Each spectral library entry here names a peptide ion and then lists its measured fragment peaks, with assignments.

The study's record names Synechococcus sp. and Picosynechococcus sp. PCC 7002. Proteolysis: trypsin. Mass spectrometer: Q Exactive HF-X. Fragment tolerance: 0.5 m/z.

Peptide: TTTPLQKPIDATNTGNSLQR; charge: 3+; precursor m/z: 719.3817
286.29 3
303.36 2
416.39 1 y3
445.40 1
467.34 1
487.03 2
503.47 3 y4
531.47 2
548.67 2
612.68 8 y17-H2O+++
616.50 4
617.51 4 y5
625.64 5
634.69 5 b12++
640.40 18
646.35 46 y18-H2O+++
652.35 12 y18+++
674.50 15 y6
699.06 15
701.86 37
707.78 100
709.59 9
710.63 11
742.09 11 b14++
758.21 2 y14++
761.53 2 b15-H2O++
770.60 2
775.45 8 y7
776.50 2 y7 isotope
804.63 2
813.24 2
818.78 2
827.46 4 b16++
871.43 5
872.51 2
889.57 8 y8
890.53 3 y8 isotope
909.41 3
918.32 23 y17-H2O++
919.13 6
927.01 21 y17++
927.62 22
968.81 5
977.46 5
978.11 5
980.52 2
982.78 4 b19-H2O++
990.64 4 y9
991.75 7 b19++
1061.46 1
1095.55 1
1166.47 3
1267.73 1 b12
Certainty: 0.99